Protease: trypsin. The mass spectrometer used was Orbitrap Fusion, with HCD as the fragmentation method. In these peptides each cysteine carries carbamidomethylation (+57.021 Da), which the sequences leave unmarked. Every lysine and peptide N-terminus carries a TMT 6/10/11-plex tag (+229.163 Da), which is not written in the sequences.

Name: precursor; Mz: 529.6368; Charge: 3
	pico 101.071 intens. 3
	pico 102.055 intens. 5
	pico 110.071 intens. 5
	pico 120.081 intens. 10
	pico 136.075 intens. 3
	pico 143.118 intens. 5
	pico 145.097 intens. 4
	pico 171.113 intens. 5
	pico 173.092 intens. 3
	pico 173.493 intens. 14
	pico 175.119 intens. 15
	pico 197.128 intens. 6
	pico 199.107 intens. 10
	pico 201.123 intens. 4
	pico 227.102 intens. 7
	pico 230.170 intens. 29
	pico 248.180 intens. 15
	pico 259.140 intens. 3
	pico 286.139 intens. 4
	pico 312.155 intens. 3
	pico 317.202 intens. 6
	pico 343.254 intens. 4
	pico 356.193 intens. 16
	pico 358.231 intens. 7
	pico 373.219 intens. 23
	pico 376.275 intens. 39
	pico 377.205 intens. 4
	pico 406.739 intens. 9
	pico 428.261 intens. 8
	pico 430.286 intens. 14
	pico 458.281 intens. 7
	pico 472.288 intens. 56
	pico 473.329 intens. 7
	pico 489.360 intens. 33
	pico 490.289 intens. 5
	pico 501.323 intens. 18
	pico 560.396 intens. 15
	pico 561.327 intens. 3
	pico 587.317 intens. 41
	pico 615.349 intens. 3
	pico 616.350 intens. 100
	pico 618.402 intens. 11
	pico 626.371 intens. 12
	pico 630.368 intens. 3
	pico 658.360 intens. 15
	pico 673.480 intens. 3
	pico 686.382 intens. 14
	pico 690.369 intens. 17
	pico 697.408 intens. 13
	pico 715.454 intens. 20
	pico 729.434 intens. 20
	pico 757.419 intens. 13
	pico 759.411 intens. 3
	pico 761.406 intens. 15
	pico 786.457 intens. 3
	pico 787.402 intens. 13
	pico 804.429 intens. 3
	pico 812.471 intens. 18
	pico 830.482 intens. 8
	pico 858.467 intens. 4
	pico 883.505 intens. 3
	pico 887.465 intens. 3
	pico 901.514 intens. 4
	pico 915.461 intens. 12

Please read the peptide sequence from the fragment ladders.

With m/z 529.6368 and charge 3+, the precursor has a neutral mass of 1585.889 Da.

In the y series, reading runs from the C-terminus and begins at water plus a proton (19.018):
y1 175.119: +156.101 = R
y3 373.219: +198.100 = a gap (could be P + T, in either order)
y4 472.288: +99.069 = V
y5 587.317: +115.029 = D
y6 686.382: +99.065 = V
y7 757.419: +71.037 = A
y8 858.467: +101.048 = T
Mass difference, last y ion to MH+: 728.43 = an unassigned stretch

b series (read from the N-terminus; start 1.007, a proton):
b1 317.202: +316.195 = S with the terminal +229.16
b2 430.286: +113.084 = L/I
b3 501.323: +71.037 = A
b4 616.350: +115.027 = D
b5 729.434: +113.084 = L/I
b6 830.482: +101.048 = T
b7 901.514: +71.032 = A

Together the steps give SLADLTAVDV[198.100]R, with each open stretch written as its mass. L is written for L/I.

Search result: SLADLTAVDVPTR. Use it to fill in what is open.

Gap 198.100 -> PT (198.100)
The whole peptide comes to 1585.888 Da, against 1585.889 measured.

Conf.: 99%
Assigned peaks: int(AV-CO) 143.118, int(TA-CO) 145.097, int(AV) 171.113, int(TA) 173.092, y1 175.119, int(VP) 197.128, int(PT) 199.107, intact tag 230.170, y2-NH3 259.140, int(AVD) 286.139, int(DVP) 312.155, b1 317.202, y3-NH3 356.193, y3 373.219, b2 430.286, y4 472.288, a3 473.329, b3 501.323, y5 587.317, b4 616.350, y6 686.382, b5 729.434, y7 757.419, b6-H2O 812.471, b6 830.482, y8 858.467, b7-H2O 883.505, b7 901.514